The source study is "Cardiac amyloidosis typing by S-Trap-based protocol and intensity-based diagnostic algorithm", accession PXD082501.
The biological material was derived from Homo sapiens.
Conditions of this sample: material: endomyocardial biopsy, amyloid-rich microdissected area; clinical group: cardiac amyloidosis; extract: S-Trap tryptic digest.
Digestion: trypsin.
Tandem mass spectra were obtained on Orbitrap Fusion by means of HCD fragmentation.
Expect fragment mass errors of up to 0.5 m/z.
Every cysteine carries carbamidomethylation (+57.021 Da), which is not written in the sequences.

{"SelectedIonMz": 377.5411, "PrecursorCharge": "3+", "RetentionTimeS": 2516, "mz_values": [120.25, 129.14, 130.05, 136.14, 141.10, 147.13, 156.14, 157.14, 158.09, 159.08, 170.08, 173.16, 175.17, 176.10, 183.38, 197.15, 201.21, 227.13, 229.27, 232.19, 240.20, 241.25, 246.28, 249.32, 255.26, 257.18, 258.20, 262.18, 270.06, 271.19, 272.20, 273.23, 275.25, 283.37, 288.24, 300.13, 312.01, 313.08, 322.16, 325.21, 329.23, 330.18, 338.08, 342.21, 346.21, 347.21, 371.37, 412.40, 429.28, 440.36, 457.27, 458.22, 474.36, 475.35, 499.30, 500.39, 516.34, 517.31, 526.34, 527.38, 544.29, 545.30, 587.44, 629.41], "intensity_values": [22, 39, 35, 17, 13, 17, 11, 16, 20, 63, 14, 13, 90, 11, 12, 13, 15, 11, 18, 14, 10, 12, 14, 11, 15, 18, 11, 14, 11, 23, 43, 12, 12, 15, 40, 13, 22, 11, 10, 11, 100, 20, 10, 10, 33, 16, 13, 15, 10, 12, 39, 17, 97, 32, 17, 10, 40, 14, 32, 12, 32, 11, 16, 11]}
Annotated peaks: y1 (175.17) | y2 (288.24) | y3 (474.36) | y4 (587.44) | b4 (457.27) | b4^2+ (229.27) | b5 (544.29) | y1-18 (157.14) | y1-17 (158.09) | y2-17 (271.19) | b2-17 (197.15) | a1 (129.14) | b3 or b6^2+ (329.23) | immonium W (159.08) | y3 M+1 (475.35) | b5 M+1 (545.30)
Leading candidate: RGDQSLWIR
Probability correct: 99%
PTMs: none | Calculated mass: 1129.5992 Da | Cleavages seen: 5 of 8 | From protein: Netrin-1 (NTN1, O95631) | Residues: 530-538 | Organism: Homo sapiens | Observed mass: 1129.601 Da